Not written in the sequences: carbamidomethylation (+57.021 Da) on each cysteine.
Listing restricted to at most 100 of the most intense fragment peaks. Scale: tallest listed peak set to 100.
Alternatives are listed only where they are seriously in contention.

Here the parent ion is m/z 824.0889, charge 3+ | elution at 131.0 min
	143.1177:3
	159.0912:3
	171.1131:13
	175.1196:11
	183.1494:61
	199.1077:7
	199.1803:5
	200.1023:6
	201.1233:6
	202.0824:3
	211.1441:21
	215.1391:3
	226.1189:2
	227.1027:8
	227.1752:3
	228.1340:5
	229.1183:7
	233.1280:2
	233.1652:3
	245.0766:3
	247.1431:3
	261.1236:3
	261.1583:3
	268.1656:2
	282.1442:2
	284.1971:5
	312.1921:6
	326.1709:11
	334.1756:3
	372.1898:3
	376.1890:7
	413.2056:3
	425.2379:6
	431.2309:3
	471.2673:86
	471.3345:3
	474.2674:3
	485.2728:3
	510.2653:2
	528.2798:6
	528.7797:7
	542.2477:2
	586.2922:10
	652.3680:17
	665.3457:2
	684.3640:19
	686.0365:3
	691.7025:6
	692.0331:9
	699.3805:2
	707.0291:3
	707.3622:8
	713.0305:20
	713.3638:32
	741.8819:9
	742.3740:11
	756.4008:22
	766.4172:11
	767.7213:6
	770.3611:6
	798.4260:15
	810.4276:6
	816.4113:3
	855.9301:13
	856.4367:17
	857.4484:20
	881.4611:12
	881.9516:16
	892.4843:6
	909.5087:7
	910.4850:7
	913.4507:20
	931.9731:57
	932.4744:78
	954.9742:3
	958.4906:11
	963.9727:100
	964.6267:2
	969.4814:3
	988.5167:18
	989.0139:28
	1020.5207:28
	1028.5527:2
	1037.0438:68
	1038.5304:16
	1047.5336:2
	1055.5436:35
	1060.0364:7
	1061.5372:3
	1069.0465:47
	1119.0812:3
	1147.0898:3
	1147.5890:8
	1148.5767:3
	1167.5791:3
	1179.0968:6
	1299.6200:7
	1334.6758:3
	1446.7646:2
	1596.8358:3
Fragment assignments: y1 +R (175.1196); y11 2+ (684.3640); y12 2+ +D (741.8819); y13 2+ +L (798.4260); y14 2+ +D (855.9301); y15 2+ +D (913.4507); y16 2+ +T (963.9727); y17 2+ +I (1020.5207); y18 2+ +P (1069.0465); y18 3+ (713.0305); y20 2+ +GY (1179.0968); b2 +LG (171.1131); b3 +Y (334.1756); b4 +P (431.2309); b9 (988.5167); b17 2+ (932.4744); b19 2+ +M(+15.99)V (1055.5436); b20 2+ +W (1148.5767); y11-CH4SO 2+ (652.3680); y16-CH4SO 2+ (931.9731); y16-H2O 2+ (954.9742); y18-CH4SO 2+ (1037.0438); y18-H2O 2+ (1060.0364); y20-CH4SO 2+ (1147.0898); b7-H2O (742.3740); a2 (143.1177); internal LGG (228.1340); internal PIT (312.1921); internal PITDD (542.2477); W immonium (159.0912); y18 3+ iso1 (713.3638); y14 2+ iso1 (856.4367); y20-CH4SO 2+ iso1 (1147.5890)
Candidate: LGYPITDDLDIYTRLGGM(+15.99)VWR (99%)
Formula: C112H172N28O33S; Precursor mass error: +3.5 ppm; Matched intensity: 55%; Organism: Escherichia coli; Observed mass: 2469.245 Da; Order not shown by the fragments: I11-G17, M18-V19

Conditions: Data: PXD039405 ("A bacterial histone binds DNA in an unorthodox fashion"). Sample details: organism: Bdellovibrio bacteriovorus; material: cells; extract: whole cell extract; method: Q Exactive, HCD, 120 min gradient. Protein digestion was performed with trypsin. Dissociation method: HCD.